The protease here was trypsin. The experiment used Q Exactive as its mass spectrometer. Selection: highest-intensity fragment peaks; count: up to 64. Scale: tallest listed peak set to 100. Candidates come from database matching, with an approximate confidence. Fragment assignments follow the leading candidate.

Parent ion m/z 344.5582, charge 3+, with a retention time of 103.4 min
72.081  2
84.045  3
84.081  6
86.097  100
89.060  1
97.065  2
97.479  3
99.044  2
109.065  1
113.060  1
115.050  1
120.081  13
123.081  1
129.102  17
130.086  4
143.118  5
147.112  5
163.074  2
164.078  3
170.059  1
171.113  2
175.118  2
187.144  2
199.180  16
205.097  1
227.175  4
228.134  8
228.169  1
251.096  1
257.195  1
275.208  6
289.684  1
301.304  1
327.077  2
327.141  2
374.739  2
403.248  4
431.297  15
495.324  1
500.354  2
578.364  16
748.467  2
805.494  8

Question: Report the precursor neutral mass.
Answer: The m/z less the proton mass (1.00728), all multiplied by 3, is 1030.653 Da.

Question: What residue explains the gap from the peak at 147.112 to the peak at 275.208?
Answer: A gap of 128.096 fits lysine (K), residue mass 128.095.

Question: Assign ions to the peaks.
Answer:
y1 +K: 147.11
y2 +K: 275.21
y4 +GV: 431.30
y5 +F: 578.36
y5^2: 289.68
y7 +GL: 748.47
y7^2: 374.74
y8 +G: 805.49
y8^2: 403.25
b2 +LL: 227.18
y1-18: 129.10
y1-17: 130.09
y2-18: 257.20
a2: 199.18
internal GG: 115.05
internal LG-28: 143.12
internal LG: 171.11
internal FG: 205.10
internal LGG: 228.13
internal VK: 228.17
Imm-V: 72.08
Imm-K-17: 84.08
Imm-L/I: 86.10
Imm-F: 120.08

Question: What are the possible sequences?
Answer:
1. LLGGLFGVKK (confidence 99%)

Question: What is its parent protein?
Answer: Inorganic phosphate transporter PHO86 (PHO86, P46956), residues 287 to 296.

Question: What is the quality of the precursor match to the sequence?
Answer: Using the theoretical m/z of 344.5586, one obtains an error of -1.1 ppm.